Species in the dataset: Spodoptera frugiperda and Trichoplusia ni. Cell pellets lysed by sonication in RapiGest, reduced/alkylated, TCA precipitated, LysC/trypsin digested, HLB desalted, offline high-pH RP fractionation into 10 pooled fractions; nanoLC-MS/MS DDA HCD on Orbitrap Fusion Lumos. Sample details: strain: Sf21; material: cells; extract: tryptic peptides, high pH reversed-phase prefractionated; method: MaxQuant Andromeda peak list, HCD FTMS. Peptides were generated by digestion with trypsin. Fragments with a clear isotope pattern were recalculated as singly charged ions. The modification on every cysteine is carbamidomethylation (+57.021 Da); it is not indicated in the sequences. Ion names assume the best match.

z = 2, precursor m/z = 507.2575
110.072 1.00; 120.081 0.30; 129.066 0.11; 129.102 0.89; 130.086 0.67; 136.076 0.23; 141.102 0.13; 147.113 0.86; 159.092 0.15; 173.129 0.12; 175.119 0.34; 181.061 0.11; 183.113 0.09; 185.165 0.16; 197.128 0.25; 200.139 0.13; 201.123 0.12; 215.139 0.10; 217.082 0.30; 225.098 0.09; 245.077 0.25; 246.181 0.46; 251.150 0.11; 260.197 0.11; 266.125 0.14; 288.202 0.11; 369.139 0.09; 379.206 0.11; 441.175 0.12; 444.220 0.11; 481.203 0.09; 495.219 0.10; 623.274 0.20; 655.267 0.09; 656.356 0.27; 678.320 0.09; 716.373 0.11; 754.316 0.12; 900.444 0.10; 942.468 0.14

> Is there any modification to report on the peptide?
No reportable modification.

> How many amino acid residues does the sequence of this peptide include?
8 residues in total.

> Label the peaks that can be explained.
  147.11 y1
  260.20 y2
  656.36 y5
  245.08 b2
  495.22 b4
  623.27 b5
  754.32 b6
  129.10 y1-H2O
  130.09 y1-NH3
  217.08 a2
  251.15 LH internal
  266.13 HQ internal
  379.21 LHQ internal
  110.07 imm H

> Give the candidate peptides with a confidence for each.
DELHQMLK
How sure: very high, 99%